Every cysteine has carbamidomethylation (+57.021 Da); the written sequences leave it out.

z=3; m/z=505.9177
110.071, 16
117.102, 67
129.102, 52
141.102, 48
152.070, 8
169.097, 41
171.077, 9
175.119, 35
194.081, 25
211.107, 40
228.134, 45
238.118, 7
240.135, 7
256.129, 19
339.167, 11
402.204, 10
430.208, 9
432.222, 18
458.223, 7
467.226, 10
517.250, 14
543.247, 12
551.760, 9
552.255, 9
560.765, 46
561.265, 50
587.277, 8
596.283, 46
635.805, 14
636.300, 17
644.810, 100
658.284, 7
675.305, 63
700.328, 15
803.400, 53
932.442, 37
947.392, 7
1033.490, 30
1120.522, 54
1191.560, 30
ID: VQPASTEKNEQER 99%
PTMs: none | Calculated monoisotopic mass: 1514.7325 Da | Mass error: -0.8 ppm | Intensity explained: 80% | Specificity: one end was not made by the enzyme | Residues whose order the peaks leave open: V1-Q2, Q11-E12
Peak labels: 175.119 [y1]; 432.222 [y3]; 561.265 [y4]; 675.305 [y5]; 803.400 [y6]; 402.204 [y6²⁺]; 932.442 [y7]; 1033.490 [y8]; 517.250 [y8²⁺]; 1120.522 [y9]; 560.765 [y9²⁺]; 1191.560 [y10]; 596.283 [y10²⁺]; 644.810 [y11²⁺]; 430.208 [y11³⁺]; 228.134 [b2]; 543.247 [y4-H2O]; 658.284 [y5-NH3]; 551.760 [y9-H2O²⁺]; 552.255 [y9-NH3²⁺]; 587.277 [y10-H2O²⁺]; 635.805 [y11-H2O²⁺]; 636.300 [y11-NH3²⁺]; 700.328 [y12-NH3²⁺]; 211.107 [b2-NH3]; 141.102 [int. PA-CO]; 169.097 [int. PA]; 238.118 [int. PAS-H2O]; 256.129 [int. PAS]

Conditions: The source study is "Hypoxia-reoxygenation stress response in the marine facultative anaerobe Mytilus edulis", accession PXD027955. The biological source of the sample is Mytilus edulis. Peptides were generated by digestion with trypsin. Instrument used: Q Exactive.